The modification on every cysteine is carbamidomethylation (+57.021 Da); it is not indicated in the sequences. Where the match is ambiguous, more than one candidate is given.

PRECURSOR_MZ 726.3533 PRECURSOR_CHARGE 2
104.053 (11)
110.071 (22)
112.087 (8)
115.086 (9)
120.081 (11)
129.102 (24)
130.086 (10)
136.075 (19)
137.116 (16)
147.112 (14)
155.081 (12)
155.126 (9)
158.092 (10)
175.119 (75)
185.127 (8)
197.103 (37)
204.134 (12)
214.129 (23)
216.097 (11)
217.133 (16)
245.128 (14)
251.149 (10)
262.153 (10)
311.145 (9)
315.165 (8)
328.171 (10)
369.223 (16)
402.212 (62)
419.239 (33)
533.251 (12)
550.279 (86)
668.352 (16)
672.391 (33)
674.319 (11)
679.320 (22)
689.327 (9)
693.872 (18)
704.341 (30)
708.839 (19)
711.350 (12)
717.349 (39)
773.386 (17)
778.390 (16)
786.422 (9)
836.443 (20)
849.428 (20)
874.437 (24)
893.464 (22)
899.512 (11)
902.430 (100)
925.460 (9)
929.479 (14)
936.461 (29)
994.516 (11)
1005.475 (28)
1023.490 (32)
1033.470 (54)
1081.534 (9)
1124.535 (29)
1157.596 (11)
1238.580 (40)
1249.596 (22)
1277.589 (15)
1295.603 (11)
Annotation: 104.053 -> imm M, 112.087 -> imm R-17, 120.081 -> imm F, 158.092 -> y1-17, 175.119 -> y1, 197.103 -> b2-17, 214.129 -> b2, 216.097 -> internal NT, 217.133 -> internal PF-28, 245.128 -> internal PF, 311.145 -> b3-17, 328.171 -> b3, 402.212 -> y3-17, 419.239 -> y3, 533.251 -> y4-17, 550.279 -> y4, 674.319 -> b7, 679.320 -> y5, 689.327 -> y12-17(2+), 717.349 -> parent-18(2+), 773.386 -> b8, 778.390 -> y6, 849.428 -> y7, 874.437 -> a9, 902.430 -> b9, 936.461 -> y8, 1005.475 -> y9-18, 1023.490 -> y9, 1033.470 -> b10, 1124.535 -> y10, 1238.580 -> y11, 1249.596 -> a12, 1277.589 -> b12
Peptide call: GRNTSSAVEMPFR
Conf.: firm
Modifications: none; Elemental formula: C60H98N20O20S; Bond coverage: 10 of 12; Organism: Homo sapiens; Observed mass: 1450.692 Da; Order not fixed by the main ion series: G1-R2, P11-F12

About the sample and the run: The sample comes from Homo sapiens. Conditions of this sample: strain: HEK293; material: cells; extract: total proteome; method: SILAC labelling; fraction: 01. Protein digestion was performed with trypsin. Fragmentation method: HCD.